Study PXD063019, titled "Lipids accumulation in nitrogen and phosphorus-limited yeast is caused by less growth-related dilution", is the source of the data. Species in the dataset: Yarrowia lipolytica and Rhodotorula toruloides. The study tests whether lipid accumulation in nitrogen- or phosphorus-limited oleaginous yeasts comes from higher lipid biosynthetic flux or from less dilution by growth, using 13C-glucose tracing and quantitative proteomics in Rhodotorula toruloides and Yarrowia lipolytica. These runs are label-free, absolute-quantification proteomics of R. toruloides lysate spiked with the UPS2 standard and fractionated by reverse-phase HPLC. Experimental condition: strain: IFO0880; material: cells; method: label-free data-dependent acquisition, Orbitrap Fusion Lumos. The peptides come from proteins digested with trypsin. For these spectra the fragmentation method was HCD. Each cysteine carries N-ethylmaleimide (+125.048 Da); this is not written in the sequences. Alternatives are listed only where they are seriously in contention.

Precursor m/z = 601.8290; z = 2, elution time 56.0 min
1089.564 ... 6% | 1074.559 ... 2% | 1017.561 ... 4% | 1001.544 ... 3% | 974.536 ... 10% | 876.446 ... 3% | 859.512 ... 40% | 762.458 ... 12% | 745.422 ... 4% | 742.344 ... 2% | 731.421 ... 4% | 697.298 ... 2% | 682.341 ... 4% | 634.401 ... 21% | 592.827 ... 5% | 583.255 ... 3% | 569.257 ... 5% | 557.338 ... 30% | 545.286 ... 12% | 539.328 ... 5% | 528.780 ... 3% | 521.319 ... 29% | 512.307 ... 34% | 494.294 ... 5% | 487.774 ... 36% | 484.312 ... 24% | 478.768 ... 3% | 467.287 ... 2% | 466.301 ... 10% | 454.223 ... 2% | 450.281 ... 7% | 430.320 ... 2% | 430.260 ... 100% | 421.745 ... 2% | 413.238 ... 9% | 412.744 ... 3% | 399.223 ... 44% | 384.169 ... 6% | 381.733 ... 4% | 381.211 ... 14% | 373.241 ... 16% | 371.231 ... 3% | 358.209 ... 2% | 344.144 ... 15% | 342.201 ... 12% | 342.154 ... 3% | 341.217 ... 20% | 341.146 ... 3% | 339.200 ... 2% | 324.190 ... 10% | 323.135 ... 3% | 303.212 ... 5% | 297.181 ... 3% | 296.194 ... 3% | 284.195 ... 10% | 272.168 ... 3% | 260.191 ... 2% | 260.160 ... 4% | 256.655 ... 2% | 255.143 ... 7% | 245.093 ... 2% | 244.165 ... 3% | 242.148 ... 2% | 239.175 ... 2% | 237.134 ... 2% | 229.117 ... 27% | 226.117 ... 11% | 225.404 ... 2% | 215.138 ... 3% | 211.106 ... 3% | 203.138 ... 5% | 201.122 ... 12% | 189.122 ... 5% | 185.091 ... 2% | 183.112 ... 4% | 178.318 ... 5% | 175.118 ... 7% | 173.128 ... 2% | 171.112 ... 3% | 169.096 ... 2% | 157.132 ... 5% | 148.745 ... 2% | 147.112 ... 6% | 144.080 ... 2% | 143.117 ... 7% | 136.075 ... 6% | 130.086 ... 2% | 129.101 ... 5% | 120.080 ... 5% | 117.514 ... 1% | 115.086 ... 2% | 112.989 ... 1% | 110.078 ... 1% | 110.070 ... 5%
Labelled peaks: 147.112 y1 | 303.212 y2 | 450.281 y3 | 521.319 y4 | 634.401 y5 | 762.458 y6 | 381.733 y6 2+ | 859.512 y7 | 430.260 y7 2+ | 974.536 y8 | 487.774 y8 2+ | 1089.564 y9 | 545.286 y9 2+ | 229.117 b2 | 344.144 b3 | 569.257 b5 | 682.341 b6 | 528.780 b9 2+ | 129.101 y1-H2O | 130.086 y1-NH3 | 421.745 y7-NH3 2+ | 478.768 y8-H2O 2+ | 211.106 b2-H2O | 201.122 a2 | 592.827 parent-H2O 2+ | 226.117 internal PQ | 242.148 internal QI | 339.200 internal PQI | 341.146 internal DPQ | 120.080 immonium F
Proposed peptides: {"LDDPQIAFRK": 0.99}
Chemical formula: C54H87N15O16
Mass error: -1.7 ppm
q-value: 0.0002
Measured neutral mass: 1201.643 Da
Order not fixed by the main ion series: none